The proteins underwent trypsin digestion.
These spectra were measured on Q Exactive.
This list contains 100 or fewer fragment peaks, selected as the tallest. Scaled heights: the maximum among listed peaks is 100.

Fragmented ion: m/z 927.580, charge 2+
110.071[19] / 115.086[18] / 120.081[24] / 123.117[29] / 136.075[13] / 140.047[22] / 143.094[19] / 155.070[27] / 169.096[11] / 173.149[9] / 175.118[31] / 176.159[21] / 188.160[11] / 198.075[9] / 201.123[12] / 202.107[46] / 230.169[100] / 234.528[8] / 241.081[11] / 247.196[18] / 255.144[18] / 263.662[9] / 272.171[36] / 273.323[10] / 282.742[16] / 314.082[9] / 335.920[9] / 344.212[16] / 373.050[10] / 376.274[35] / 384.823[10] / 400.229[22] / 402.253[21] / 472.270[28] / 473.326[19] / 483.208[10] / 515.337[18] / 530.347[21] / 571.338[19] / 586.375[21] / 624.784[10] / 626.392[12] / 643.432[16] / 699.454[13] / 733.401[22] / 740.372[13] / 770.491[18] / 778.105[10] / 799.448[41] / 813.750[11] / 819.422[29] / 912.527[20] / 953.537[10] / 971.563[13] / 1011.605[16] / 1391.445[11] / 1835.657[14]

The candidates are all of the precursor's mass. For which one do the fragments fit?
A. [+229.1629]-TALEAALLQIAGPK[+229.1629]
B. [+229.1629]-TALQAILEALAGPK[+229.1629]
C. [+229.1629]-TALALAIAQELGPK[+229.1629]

Answer: C
Matched b and y ions: 5 for A, 5 for B and 10 for C.

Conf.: 0.99
Ion assignments: 230.169 is cleaved tag; 376.274 is y_1; 402.253 is b_2; 473.326 is y_2; 515.337 is b_3; 530.347 is y_3; 586.375 is b_4; 643.432 is y_4; 699.454 is b_5; 770.491 is b_6; 971.563 is y_7